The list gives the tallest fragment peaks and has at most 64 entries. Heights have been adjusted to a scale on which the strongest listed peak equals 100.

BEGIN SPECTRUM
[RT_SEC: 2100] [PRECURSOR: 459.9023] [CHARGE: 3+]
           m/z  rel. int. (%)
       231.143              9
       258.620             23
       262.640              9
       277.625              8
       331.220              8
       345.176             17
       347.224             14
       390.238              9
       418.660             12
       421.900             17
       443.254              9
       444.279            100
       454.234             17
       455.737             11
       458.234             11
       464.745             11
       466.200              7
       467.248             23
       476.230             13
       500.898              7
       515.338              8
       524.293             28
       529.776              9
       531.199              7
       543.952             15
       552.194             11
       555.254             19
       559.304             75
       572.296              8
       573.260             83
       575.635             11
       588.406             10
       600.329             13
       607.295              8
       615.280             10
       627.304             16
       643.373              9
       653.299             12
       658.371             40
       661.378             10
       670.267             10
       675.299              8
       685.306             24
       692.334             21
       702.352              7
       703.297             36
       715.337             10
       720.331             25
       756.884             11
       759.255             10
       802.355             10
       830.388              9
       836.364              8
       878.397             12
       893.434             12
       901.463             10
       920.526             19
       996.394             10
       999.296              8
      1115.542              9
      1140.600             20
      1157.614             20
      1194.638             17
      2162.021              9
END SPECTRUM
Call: DSQKNFVDPVTK
Estimated confidence: 99%
Next best: nothing close
Elemental formula: C60H96N16O21
Cleavages seen: 6 of 11
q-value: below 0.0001
From protein: Desmoplakin (DSP, P15924)
Residues: 2167-2178
Protein's organism: Homo sapiens
Interpreted peaks:
347.224: y3
444.279: y4
454.234: parent-NH3(3+)
458.234: internal-SQKN
524.293: y9(2+)
555.254: b5-H2O
559.304: y5
573.260: b5
607.295: b11-H2O(2+)
658.371: y6
692.334: a6
703.297: b6-NH3
720.331: b6
901.463: y8-H2O
1157.614: y10-H2O

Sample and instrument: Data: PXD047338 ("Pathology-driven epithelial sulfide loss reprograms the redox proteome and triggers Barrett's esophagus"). The sample derives from Homo sapiens. Digestion enzyme: trypsin. Instrument used: timsTOF Pro 2.